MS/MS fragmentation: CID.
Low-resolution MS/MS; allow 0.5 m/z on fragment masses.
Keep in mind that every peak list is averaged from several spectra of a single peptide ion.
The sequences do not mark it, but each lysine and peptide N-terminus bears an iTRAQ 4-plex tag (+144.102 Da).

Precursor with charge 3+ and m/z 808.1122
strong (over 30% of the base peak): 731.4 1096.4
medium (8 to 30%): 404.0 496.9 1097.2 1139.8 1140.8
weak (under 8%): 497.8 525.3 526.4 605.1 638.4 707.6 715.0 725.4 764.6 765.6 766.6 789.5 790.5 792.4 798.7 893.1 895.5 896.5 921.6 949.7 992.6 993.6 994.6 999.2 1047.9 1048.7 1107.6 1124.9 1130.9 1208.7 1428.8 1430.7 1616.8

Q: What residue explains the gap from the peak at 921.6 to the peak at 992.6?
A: The observed gap, 71.0, agrees with the residue mass of alanine (A), 71.0.

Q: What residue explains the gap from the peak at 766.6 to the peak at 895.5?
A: The difference is 128.9, which corresponds to glutamate (E), residue mass 129.0.

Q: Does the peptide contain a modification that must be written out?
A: None to report.

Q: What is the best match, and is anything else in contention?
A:
1. SPPVLQEVGYTDADVFIKR, 99%

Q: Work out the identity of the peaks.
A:
y(5)(2+) or y(9)(3+)	404.0
y(7)(2+)	496.9
b(4)	525.3
b(5)	638.4
y(4)	707.6
y(11)(2+)	715.0
y(18)(3+)	731.4
y(12)(2+)	764.6
b(6)	766.6
y(14)(2+)	893.1
b(7)	895.5
b(7) M+1	896.5
y(6)	921.6
y(15)(2+)	949.7
y(7)	992.6
b(8)	994.6
y(16)(2+)	999.2
y(17)(2+)	1047.9
y(18)(2+)	1096.4
y(8)	1107.6
b(18)(2+)	1124.9
y(9)	1208.7
y(11)	1428.8
b(12)	1430.7
b(14)	1616.8

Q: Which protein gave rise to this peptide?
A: Chloroplast processing peptidase (PLSP1, Q8H0W1), residues 175 to 193.

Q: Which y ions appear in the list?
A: y4, y6, y7, y8, y9, y11, y12, y14, y15, y16, y17 and y18.